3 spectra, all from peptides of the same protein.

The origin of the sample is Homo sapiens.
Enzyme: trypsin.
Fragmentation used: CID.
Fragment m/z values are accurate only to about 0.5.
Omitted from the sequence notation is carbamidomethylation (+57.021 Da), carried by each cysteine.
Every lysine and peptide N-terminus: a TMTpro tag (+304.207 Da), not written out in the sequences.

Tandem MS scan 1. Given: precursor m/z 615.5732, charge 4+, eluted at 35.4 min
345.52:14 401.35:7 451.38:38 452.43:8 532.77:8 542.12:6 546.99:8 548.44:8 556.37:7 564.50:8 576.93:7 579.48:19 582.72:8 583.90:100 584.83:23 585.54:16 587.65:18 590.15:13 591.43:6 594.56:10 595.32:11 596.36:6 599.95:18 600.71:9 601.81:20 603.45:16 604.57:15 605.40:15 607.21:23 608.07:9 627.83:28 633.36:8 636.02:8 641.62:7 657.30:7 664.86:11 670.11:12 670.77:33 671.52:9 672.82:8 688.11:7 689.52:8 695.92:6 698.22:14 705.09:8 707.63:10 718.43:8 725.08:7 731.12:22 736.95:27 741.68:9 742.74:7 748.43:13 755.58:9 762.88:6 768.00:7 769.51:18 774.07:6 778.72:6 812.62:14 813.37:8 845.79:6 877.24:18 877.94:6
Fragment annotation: 451.38 is y1 | 670.77 is b13 3+ | 731.12 is b9 2+ | 579.48 is y2 | 877.24 is b11 2+ | 812.62 is b10 2+ | 707.63 is y3 | 564.50 is y6 2+ | 452.43 is y1 M+1
Proposed peptide: LTHFDHYNQYEQQK, 0.90

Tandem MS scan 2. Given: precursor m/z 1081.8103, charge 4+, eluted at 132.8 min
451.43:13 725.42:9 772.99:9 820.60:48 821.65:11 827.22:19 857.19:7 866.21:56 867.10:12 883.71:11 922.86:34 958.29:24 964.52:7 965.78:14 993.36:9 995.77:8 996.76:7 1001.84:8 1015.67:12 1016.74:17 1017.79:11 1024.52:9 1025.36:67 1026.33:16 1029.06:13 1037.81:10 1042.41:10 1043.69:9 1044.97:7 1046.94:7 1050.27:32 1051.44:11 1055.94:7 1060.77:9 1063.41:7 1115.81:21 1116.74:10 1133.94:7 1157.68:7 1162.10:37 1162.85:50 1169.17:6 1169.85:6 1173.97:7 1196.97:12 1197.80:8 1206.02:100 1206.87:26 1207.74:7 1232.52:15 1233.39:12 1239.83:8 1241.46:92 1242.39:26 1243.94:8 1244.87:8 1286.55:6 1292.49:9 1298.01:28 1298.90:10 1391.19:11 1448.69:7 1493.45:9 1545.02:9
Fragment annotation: 1206.02 is y15 2+ | 1241.46 is y16 2+ | 1025.36 is y12 2+ | 820.60 is b5 | 1162.10 is y14 2+ | 922.86 is b14 2+ | 1298.01 is y17 2+ | 958.29 is b15 2+ | 1115.81 is b8 | 827.22 is y8 2+ | 1016.74 is b7 | 451.43 is y1 | 1196.97 is y15-H2O 2+ | 883.71 is y2 | 821.65 is b5 M+1 | 1391.19 is y18 2+ | 1017.79 is b7 M+1 | 1116.74 is b8 M+1 | 1545.02 is b12 | 1243.94 is b9 | 1001.84 is b16 2+ | 1133.94 is y4 | 1046.94 is y3 | 1448.69 is y19 2+ | 1169.17 is y25 3+
Proposed peptide: AQSTQPVVQDADWLASCNPDALFQEDSYKK, 0.99

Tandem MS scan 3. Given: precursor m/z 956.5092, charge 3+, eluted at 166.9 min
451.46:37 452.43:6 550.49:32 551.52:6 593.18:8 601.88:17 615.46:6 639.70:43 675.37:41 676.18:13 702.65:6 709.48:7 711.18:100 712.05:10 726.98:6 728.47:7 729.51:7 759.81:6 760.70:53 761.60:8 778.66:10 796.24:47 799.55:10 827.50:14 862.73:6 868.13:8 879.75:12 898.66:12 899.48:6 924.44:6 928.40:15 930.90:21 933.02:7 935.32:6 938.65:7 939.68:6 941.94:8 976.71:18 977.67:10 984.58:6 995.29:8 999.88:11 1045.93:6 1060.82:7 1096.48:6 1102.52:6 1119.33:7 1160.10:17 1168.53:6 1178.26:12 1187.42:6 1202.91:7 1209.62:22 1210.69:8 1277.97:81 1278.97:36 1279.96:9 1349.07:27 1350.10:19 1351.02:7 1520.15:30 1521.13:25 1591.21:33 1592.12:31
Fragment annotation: 711.18 is b9 2+ | 1277.97 is y8 | 796.24 is b11 2+ | 639.70 is y8 2+ | 675.37 is y9 2+ | 451.46 is y1 | 1278.97 is y8 M+1 | 1591.21 is b11 | 550.49 is y2 | 1592.12 is b11 M+1 | 1520.15 is b10 | 1349.07 is y9 | 1521.13 is b10 M+1 | 1350.10 is y9 M+1 | 976.71 is b5 | 879.75 is y5 | 778.66 is y4 | 977.67 is b5 M+1 | 1202.91 is b7 | 551.52 is y2 M+1 | 452.43 is y1 M+1
Proposed peptide: WLEENPEFAVAPDWTDIVK, 0.99

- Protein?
  Chromodomain-helicase-DNA-binding protein 7 (CHD7, Q9P2D1).